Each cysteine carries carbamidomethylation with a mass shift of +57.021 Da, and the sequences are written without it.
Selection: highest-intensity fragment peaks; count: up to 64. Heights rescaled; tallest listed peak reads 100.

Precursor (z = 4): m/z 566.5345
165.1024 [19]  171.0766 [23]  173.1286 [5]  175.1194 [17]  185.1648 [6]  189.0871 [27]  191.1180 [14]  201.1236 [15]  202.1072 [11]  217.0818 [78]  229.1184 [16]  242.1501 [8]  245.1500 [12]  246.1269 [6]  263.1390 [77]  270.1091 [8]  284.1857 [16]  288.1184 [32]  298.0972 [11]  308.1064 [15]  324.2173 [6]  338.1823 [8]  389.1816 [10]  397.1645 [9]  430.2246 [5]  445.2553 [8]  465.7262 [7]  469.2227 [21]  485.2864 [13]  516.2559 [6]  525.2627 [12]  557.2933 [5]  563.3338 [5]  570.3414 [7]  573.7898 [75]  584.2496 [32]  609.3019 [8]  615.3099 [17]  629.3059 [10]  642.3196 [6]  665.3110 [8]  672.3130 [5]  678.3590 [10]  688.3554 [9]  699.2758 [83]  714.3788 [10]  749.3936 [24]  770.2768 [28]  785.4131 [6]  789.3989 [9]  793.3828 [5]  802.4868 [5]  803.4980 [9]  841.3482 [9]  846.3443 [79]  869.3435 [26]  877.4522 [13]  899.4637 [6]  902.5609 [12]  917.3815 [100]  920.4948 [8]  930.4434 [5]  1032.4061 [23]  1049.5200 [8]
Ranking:
1) SLREEVANFSTVHTQM(+15.99)LER [90%]
Elemental formula: C95H155N29O33S; Precursor error: +1.2 ppm; Backbone bonds with an ion: 9 of 18; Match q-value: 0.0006; Protein: SH3 domain-containing protein (Esi_0131_0026, D8LEH1); Position in protein: 139-157; Residues whose order the peaks leave open: S1-L2, R3-E5, S10-V12, T14-E18
Ion assignments: [(175.1194, "y1"), (615.3099, "b5"), (201.1236, "b2"), (714.3788, "b6"), (609.3019, "y10(2+)"), (465.7262, "y7(2+)"), (785.4131, "b7"), (899.4637, "b8"), (793.3828, "y6"), (173.1286, "a2"), (930.4434, "y7")]

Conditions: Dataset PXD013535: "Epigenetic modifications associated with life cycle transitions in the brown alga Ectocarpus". The specimen is from Ectocarpus siliculosus. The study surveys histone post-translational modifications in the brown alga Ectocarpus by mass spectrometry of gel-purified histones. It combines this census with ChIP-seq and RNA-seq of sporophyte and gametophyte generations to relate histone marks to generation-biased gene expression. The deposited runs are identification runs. Experimental condition: strain: Ec32; material: histones from isolated nuclei; extract: acid-extracted histones, SDS-PAGE gel band, protease digest. Digestion of the proteins employed trypsin. The instrument in this experiment was Q Exactive HF-X; ions were fragmented by HCD.